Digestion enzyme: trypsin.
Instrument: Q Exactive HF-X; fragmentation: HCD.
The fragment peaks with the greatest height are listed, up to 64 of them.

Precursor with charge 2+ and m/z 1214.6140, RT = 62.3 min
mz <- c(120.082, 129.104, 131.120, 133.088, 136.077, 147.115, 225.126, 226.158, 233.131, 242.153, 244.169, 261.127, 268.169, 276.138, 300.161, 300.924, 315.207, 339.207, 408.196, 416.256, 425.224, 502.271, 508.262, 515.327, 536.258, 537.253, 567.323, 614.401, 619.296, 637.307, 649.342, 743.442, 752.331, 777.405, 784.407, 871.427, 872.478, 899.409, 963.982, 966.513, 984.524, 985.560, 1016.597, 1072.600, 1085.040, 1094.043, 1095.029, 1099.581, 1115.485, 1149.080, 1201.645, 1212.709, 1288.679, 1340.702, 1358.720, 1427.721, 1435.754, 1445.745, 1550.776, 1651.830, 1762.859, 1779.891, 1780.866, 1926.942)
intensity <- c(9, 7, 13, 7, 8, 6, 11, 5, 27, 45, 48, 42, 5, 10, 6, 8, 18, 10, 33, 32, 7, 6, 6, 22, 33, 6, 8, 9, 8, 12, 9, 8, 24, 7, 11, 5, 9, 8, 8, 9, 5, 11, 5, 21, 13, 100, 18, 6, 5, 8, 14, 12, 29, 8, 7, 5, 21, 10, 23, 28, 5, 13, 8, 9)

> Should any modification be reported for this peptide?
Nope.

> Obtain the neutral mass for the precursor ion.
Using (m/z − 1.00728) × 2, the mass is 2427.213 Da.

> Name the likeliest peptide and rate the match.
IQPYFQTDFSESLEEVVTAPK (0.99)

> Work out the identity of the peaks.
120.08  imm F
129.10  y1-H2O
136.08  imm Y
147.12  y1
225.13  b2-NH3
226.16  y2-H2O
233.13  int PY-CO
242.15  b2
244.17  y2
261.13  int PY
276.14  int FQ
315.21  y3
339.21  b3
408.20  int PYF
416.26  y4
502.27  b4
515.33  y5
536.26  int QPYF
614.40  y6
637.31  int PYFQT
649.34  b5
743.44  y7
752.33  int PYFQTD
777.41  b6
872.48  y8
963.98  y17++
985.56  y9
1072.60  y10
1085.04  y19-H2O++
1094.04  y19++
1201.65  y11
1288.68  y12
1435.75  y13
1550.78  y14
1651.83  y15
1762.86  y16-NH3
1779.89  y16
1926.94  y17

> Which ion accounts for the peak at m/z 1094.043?
At m/z 1094.043 the ion is y19++, which denotes the last 19 residues (PYFQTDFSESLEEVVTAPK), charge 2+.

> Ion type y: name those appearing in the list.
y1, y2, y3, y4, y5, y6, y7, y8, y9, y10, y11, y12, y13, y14, y15, y16, y17 and y19.